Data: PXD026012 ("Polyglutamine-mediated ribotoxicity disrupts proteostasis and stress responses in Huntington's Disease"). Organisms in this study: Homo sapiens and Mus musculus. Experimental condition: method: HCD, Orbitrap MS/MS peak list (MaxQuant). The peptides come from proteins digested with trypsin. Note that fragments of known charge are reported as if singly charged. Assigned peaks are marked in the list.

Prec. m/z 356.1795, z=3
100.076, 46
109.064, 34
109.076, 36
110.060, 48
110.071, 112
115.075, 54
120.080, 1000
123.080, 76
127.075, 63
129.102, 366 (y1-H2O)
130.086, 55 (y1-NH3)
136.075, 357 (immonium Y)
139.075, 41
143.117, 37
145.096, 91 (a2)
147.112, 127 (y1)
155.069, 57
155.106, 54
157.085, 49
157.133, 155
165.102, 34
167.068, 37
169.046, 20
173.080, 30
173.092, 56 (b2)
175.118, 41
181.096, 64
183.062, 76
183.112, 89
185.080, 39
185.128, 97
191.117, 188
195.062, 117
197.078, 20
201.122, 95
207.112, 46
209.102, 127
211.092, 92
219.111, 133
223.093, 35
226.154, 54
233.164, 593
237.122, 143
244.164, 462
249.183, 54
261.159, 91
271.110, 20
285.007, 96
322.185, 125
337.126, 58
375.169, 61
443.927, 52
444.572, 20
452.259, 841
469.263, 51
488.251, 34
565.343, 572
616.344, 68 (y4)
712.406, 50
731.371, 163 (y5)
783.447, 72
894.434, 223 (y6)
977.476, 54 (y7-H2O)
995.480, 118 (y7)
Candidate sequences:
#1 ATYDK[+68.0262]LC[+57.0215]K: 45%